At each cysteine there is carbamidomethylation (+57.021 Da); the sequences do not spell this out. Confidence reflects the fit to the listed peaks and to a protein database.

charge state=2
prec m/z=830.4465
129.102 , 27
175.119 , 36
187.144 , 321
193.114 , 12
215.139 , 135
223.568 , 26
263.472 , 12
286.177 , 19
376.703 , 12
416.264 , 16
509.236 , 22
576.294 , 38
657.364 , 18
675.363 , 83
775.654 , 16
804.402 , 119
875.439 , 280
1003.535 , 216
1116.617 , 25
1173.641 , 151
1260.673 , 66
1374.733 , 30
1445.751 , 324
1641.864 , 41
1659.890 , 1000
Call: TIANSGLKAEVCGLAR (confidence 99%)
Modified residues: only the fixed ones
Elemental formula: C69H122N22O23S
Monoisotopic mass: 1658.8774 Da
Share of listed intensity explained: 95%
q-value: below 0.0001
Observed mass: 1658.878 Da
Residues the ladder does not order: T1-I2, G13-A15
Identified fragments: 175.119 [y1] | 187.144 [a2] | 215.139 [b2] | 286.177 [b3] | 416.264 [y4] | 576.294 [y5] | 657.364 [b7] | 675.363 [y6] | 804.402 [y7] | 875.439 [y8] | 1003.535 [y9] | 1116.617 [y10] | 1173.641 [y11] | 1260.673 [y12] | 1374.733 [y13] | 1445.751 [y14] | 1659.890 [precursor]

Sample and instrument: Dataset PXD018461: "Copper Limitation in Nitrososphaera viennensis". The sample under study is from Nitrososphaera viennensis EN76. Conditions of this sample: strain: EN76; material: cells; treatment: copper limitation (TETA chelator); time: 13 days; extract: TRIzol protein extract. The peptides come from proteins digested with trypsin. Run on Q Exactive Plus. Fragments with a clear isotope pattern were recalculated as singly charged ions.